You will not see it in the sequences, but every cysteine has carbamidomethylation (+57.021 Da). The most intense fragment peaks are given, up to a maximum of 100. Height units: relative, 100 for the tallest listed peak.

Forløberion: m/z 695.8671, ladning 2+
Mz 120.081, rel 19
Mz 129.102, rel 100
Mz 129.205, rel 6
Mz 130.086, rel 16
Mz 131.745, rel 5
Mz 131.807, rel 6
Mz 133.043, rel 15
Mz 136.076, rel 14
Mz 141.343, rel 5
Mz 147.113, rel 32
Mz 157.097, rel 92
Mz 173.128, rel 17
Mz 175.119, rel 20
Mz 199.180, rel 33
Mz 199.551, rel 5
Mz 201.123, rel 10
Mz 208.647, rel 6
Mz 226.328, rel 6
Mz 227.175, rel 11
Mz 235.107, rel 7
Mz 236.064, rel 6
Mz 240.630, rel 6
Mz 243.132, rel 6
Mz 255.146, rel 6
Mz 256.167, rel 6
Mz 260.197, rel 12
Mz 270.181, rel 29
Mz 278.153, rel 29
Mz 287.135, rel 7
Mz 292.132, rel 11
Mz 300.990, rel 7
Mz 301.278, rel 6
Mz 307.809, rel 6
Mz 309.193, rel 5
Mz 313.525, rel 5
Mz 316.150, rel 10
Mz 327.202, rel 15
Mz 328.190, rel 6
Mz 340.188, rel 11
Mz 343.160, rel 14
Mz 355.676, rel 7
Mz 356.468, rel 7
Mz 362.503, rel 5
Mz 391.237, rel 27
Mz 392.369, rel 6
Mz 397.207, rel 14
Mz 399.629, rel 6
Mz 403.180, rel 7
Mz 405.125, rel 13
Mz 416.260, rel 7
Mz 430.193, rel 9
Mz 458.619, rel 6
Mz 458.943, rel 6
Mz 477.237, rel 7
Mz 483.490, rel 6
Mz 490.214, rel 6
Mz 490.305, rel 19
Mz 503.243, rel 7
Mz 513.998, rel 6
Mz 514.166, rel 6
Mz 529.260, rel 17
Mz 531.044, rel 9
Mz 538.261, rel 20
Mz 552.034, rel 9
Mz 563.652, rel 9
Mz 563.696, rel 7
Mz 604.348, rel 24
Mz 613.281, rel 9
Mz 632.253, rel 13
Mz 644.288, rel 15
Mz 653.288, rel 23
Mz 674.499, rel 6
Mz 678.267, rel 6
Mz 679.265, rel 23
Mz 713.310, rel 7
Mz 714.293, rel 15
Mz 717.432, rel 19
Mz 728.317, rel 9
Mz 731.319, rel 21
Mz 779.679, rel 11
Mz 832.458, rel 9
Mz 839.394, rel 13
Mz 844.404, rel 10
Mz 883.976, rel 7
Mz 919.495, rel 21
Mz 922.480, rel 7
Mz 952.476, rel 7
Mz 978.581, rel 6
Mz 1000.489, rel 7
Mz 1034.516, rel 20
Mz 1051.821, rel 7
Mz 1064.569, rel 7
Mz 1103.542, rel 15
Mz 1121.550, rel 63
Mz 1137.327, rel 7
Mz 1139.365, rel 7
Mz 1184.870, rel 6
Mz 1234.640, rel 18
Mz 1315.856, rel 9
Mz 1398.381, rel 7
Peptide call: (carb)-LLSDSDLNVLMK [99%]
Modified residues: carbamylation on the N-terminus
Mass error: +1.6 ppm
Explained intensity: 48%
Cleavages seen: 11 of 11
Protein match: Armadillo repeat-containing protein 8 (ARMC8, Q8IUR7)
Position in protein: 519-530
Observed mass: 1389.720 Da
Fragment assignments:
129.102 → a1
130.086 → y1-NH3
147.113 → y1
157.097 → b1
173.128 → LS-CO internal
201.123 → LS internal
270.181 → b2
278.153 → y2
316.150 → LSD internal
327.202 → LNV internal
343.160 → DLN internal
391.237 → y3
403.180 → LSDS internal
405.125 → SDSD internal
430.193 → SDLN internal
490.305 → y4
604.348 → y5
717.432 → y6
832.458 → y7
919.495 → y8
1000.489 → b9
1034.516 → y9
1103.542 → y10-H2O
1121.550 → y10
1234.640 → y11

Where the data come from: Origin (species): Homo sapiens. Sample conditions: clinical group: histologically normal; time: adult; material: CD4+ T cells; extract: basic reversed-phase peptide fractionation; method: basic reversed-phase fractionation, LTQ Orbitrap Elite; fraction: 17. The digestion used trypsin. Peptide fragmentation: HCD.